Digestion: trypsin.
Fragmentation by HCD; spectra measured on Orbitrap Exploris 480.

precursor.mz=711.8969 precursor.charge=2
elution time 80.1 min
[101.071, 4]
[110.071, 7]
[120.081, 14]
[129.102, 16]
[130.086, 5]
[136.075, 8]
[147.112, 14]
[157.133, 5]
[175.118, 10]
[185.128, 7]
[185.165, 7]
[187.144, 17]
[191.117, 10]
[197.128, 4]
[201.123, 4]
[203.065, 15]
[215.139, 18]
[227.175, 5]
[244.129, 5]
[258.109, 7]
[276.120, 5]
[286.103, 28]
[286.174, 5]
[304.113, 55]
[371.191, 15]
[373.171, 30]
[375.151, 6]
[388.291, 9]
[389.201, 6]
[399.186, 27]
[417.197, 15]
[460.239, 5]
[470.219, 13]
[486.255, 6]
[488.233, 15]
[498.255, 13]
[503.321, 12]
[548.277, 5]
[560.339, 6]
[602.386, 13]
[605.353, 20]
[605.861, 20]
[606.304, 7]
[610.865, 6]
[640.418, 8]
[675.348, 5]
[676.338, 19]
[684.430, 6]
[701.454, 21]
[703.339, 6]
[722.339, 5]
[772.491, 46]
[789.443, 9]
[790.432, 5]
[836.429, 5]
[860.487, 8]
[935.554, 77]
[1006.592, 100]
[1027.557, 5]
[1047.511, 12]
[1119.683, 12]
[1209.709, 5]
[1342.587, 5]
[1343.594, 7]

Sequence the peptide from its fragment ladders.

The neutral mass is 1421.779 Da for the 2+ precursor at m/z 711.8969.

In the y series, reading runs from the C-terminus and begins at water plus a proton (19.018):
y1 147.112: +128.094 = K
y3 388.291: +241.179 = a gap that could be K + L/I
y4 503.321: +115.030 = D
y5 602.386: +99.065 = V
y6 701.454: +99.068 = V
y7 772.491: +71.037 = A
y8 935.554: +163.063 = Y
y9 1006.592: +71.038 = A
y10 1119.683: +113.091 = L/I
Subtract the last y ion from the whole peptide (MH+): 303.10 = a gap that this step does not resolve

Stepping through the b ions from the N-terminus, beginning from a proton (1.007):
b2 203.065: +202.058 = a gap that could be A + M, or D + S
b3 304.113: +101.048 = T
b4 417.197: +113.084 = L/I
b5 488.233: +71.036 = A
b7 722.339: +234.106 = a gap that could be A + Y, or F + S, or H + P

The steps fix (202.058 Da)TLAYAVVD(241.179 Da)K, where a mass stands for residues that they leave open. L is written for L/I.

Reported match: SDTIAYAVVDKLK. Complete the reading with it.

The gap of 202.058 is SD, calculated 202.059.
The gap of 241.179 is KL, calculated 241.179.
Calculated mass 1421.777 Da; observed 1421.779 Da.

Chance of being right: 0.99
Interpreted peaks:
129.102,y1-H2O
130.086,y1-NH3
136.075,immonium Y
147.112,y1
157.133,int IA-CO
185.128,int IA
187.144,int TI-CO
197.128,int TI-H2O
203.065,b2
215.139,int TI
244.129,int DK
276.120,a3
286.103,b3-H2O
286.174,int TIA
304.113,b3
388.291,y3
389.201,a4
399.186,b4-H2O
417.197,b4
460.239,a5
470.219,b5-H2O
488.233,b5
503.321,y4
560.339,y10++
602.386,y5
610.865,y11++
684.430,y6-NH3
701.454,y6
722.339,b7
772.491,y7
935.554,y8
1006.592,y9
1119.683,y10